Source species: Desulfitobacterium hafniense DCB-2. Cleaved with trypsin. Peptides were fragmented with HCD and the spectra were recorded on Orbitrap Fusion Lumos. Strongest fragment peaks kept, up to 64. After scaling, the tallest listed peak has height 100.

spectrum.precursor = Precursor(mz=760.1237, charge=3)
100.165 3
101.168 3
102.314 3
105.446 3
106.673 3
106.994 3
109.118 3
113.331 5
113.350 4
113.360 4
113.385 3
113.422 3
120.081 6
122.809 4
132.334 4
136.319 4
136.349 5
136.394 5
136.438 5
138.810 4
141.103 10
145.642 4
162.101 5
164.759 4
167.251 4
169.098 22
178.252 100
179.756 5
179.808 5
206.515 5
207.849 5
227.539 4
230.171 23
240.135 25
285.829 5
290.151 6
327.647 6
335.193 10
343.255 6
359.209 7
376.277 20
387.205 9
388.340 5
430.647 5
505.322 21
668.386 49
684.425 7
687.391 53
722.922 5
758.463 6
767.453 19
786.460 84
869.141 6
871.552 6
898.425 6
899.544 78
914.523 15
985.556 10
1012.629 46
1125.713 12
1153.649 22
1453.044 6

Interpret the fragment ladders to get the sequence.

For the precursor at m/z 760.1237 in charge state 3+, the neutral mass is 2277.349 Da.

y series from the C-terminal end, starting value H2O + H+ (19.018):
y1 376.277: +357.259 = K(+229.16)
y2 505.322: +129.045 = E
y3 668.386: +163.064 = Y
y4 767.453: +99.067 = V
y5 914.523: +147.070 = F
y6 985.556: +71.033 = A
y8 1153.649: +168.093 = perhaps A + P (order unknown)
Remainder from the last y ion to MH+: 1124.71 = a stretch that the mass alone does not identify

Reading the b ions from the N-terminus, with a proton (1.007) as the start:
b1 343.255: +342.248 = L/I with the terminal +229.16
b(n) 687.391: +344.136 = a stretch that the mass alone does not identify
b(n) 786.460: +99.069 = V
b(n) 899.544: +113.084 = L/I
b(n) 1012.629: +113.085 = L/I
b(n) 1125.713: +113.084 = L/I

These singly charged ions give only part of the sequence: (tmt)-L(344.136 Da)VLLL(168.093 Da)AFVYEK(tmt). L stands for leucine or isoleucine, which have the same mass.

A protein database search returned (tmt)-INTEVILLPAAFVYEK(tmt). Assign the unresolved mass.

NTE accounts for the 344.136 gap (calc. 344.133).
PA accounts for the 168.093 gap (calc. 168.090).
The peptide's calculated mass is 2277.339 Da.

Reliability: secure
Peak assignments: imm F 120.081, internal-PA-CO 141.103, internal-PA 169.098, cleaved tag 230.171, internal-PAA 240.135, internal-AAF 290.151, b1 343.255, y1 376.277, internal-PAAF 387.205, y2 505.322, y3 668.386, b4 687.391, a5 758.463, y4 767.453, b5 786.460, a6 871.552, b6 899.544, y5 914.523, y6 985.556, b7 1012.629, b8 1125.713, y8 1153.649